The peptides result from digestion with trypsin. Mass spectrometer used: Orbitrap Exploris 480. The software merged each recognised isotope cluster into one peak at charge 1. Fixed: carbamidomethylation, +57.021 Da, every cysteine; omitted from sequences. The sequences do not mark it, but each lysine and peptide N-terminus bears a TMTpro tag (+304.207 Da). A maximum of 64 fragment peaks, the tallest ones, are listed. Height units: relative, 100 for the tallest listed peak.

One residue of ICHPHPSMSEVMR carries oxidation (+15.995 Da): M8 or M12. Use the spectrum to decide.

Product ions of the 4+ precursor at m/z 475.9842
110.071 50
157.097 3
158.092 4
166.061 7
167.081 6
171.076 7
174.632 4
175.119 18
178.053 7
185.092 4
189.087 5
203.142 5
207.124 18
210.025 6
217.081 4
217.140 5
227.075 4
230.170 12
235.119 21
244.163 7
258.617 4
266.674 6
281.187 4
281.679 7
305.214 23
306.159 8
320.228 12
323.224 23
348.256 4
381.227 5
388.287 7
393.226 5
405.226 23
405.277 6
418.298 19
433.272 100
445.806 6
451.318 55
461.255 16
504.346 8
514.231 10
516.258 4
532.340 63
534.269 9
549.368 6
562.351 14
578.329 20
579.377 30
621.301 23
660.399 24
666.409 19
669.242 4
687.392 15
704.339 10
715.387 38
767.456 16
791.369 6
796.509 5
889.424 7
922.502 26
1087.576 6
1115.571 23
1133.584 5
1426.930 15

The answer is M8, corresponding to ICHPHPSM(+15.99)SEVMR. For y3 at 405.226, y4 at 534.269 and y5 at 621.301, M8 gives a match and placement on M12 gives none.

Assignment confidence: confident
Peak annotations: Imm-H 110.071, y1-NH3 158.092, y1 175.119, tag ion 305.214, y2 306.159, y3 405.226, b1 418.298, y4-H2O 516.258, y4 534.269, b2 578.329, y5 621.301, a3 687.392, y6-CH4SO 704.339, b3 715.387, y7-CH4SO 791.369, b7-H2O 1115.571, b7 1133.584